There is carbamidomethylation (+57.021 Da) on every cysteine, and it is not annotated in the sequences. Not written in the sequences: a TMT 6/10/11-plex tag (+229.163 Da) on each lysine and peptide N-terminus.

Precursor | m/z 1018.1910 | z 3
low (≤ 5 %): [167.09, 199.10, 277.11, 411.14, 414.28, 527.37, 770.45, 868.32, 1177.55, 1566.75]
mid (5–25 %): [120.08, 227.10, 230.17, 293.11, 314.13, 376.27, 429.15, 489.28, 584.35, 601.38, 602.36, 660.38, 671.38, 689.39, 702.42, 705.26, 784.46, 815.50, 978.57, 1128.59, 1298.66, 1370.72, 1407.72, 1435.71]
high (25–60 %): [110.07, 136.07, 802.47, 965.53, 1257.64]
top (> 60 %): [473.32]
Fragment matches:
* 376.27 = y1
* 473.32 = y2
* 601.38 = y3
* 702.42 = y4
* 815.50 = y5
* 978.57 = y6
* 489.28 = b3
* 602.36 = b4
* 689.39 = b5
* 802.47 = b6
* 965.53 = b7
* 1128.59 = b8
* 1257.64 = b9
* 1370.72 = b10
* 584.35 = b4-H2O
* 671.38 = b5-H2O
* 784.46 = b6-H2O
* 199.10 = internal PE-CO
* 227.10 = internal PE
* 277.11 = internal FE
* 293.11 = internal YE
* 314.13 = internal PES
* 429.15 = internal PESD
* 705.26 = internal PESDFE
* 120.08 = imm(F)
* 136.07 = imm(Y)
* 230.17 = intact tag
Ranked matches:
* STAISLYYELPESDFEYITQPK: 90%
PTMs: only the fixed ones; Calculated monoisotopic mass: 3051.5734 Da; Mass error: -7.3 ppm; Intensity explained: 82%; Bonds covered: 14 of 21; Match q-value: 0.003; Protein: Tr-type G domain-containing protein (NEMVEDRAFT_v1g162182, A7RSB9); Species: Nematostella vectensis; Order not shown by the fragments: S1-A3, P11-E16

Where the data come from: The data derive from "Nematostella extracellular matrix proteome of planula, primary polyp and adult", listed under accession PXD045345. The sample is from Nematostella vectensis. Conditions of this sample: material: decellularized mesoglea (extracellular matrix). Proteins were subjected to digestion with trypsin. Note that the instrument was Q Exactive.